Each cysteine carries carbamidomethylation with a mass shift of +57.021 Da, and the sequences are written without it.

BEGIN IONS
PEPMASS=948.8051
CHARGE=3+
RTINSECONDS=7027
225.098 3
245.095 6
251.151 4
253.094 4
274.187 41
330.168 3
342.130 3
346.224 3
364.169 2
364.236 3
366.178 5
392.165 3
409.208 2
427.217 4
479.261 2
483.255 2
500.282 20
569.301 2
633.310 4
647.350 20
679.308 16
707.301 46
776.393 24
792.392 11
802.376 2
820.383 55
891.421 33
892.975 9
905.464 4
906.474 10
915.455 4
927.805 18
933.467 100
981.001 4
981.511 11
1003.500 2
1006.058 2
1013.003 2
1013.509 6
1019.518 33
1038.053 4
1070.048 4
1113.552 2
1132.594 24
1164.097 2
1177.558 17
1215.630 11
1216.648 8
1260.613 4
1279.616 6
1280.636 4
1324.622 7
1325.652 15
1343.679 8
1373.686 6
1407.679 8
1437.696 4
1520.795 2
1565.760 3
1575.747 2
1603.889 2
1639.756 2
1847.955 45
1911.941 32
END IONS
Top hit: [Gln->pyro-Glu]-QETIDHLLPM[Oxidation]FLQM[Oxidation]LKDEFPEVR
Chance of being right: 0.99
Mods: cyclisation to pyroglutamate on the N-terminus, oxidation on M10 and oxidation on M14 | Mass error: +2.1 ppm | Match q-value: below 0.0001 | Protein match: Protein phosphatase PP2A regulatory subunit A (SMACR_01919, A0A8S8ZHQ9) | Order taken from the database: Q1-T3, I4-H6, P9-M10, P20-E21, V22-R23
Annotation: 225.098 = internal-DH-CO; 245.095 = internal-PM[Oxidation]; 251.151 = internal-HL; 253.094 = internal-DH; 274.187 = y(2); 330.168 = internal-TID; 342.130 = b(3); 364.236 = internal-HLL; 366.178 = internal-IDH; 392.165 = internal-PM[Oxidation]F; 479.261 = internal-IDHL; 483.255 = y(4)-NH3; 500.282 = y(4); 633.310 = internal-PM[Oxidation]FLQ; 647.350 = y(5); 679.308 = a(6); 707.301 = b(6); 776.393 = y(6); 792.392 = a(7); 802.376 = b(7)-H2O; 820.383 = b(7); 891.421 = y(7); 915.455 = b(8)-H2O; 933.467 = b(8); 1013.003 = y(16)^2+; 1013.509 = b(9)-NH3; 1019.518 = y(8); 1113.552 = b(10)-CH4SO; 1132.594 = y(9); 1177.558 = b(10); 1215.630 = y(10)-CH4SO; 1279.616 = y(10); 1324.622 = b(11); 1407.679 = y(11); 1437.696 = b(12); 1520.795 = y(12); 1565.760 = b(13); 1911.941 = y(15)

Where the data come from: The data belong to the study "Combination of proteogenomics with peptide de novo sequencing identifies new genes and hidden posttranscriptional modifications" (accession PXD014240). Species of origin: Sordaria macrospora. The sample: strain: R19027 (wild type); genotype: wild type; genome: PRJNA391581; material: mycelium; time: 7 days; medium: BMM liquid medium; method: trypsin digestion, pH 8. Digestion: trypsin.